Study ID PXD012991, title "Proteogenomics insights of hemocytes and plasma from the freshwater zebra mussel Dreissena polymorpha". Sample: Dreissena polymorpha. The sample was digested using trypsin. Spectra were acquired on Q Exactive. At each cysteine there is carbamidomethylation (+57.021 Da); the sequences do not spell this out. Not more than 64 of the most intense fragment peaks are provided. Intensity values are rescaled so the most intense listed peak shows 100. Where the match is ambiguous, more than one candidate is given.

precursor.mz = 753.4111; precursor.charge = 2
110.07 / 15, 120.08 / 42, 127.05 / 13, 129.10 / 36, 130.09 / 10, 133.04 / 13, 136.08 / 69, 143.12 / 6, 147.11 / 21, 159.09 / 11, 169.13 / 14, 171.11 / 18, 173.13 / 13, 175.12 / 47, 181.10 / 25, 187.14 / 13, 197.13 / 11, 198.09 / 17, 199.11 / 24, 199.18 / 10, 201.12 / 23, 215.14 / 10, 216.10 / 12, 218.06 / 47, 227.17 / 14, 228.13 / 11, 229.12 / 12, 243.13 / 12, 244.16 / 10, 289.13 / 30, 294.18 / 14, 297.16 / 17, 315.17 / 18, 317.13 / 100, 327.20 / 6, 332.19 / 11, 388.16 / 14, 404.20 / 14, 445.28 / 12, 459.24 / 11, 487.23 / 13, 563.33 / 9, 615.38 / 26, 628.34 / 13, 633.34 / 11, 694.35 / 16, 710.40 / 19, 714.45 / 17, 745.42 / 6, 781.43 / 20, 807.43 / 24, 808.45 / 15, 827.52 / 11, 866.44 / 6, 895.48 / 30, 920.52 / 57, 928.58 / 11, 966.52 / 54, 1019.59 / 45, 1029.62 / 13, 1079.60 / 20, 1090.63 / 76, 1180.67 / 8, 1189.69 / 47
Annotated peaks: {"175.12": "y1 +R", "694.35": "y5", "807.43": "y6 +I", "920.52": "y7 +L", "1019.59": "y8 +V", "1090.63": "y9 +A", "1189.69": "y10 +V", "218.06": "b2 +CG", "317.13": "b3 +V", "487.23": "b5 +VA", "133.04": "a1", "289.13": "a3", "459.24": "a5", "143.12": "int(VA-CO)", "171.11": "int(VA)", "199.18": "int(LI-CO)", "215.14": "int(EI-CO)", "227.17": "int(LI)", "228.13": "int(IN)", "243.13": "int(EI)", "327.20": "int(GVVA)", "136.08": "immonium Y"}
Ranked matches:
1. CGVVAVLINEIYR	0.95
Error: +0.3 ppm | Share of listed intensity explained: 49% | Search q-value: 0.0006 | Stretches of unproven order: C1-G2, N9-Y12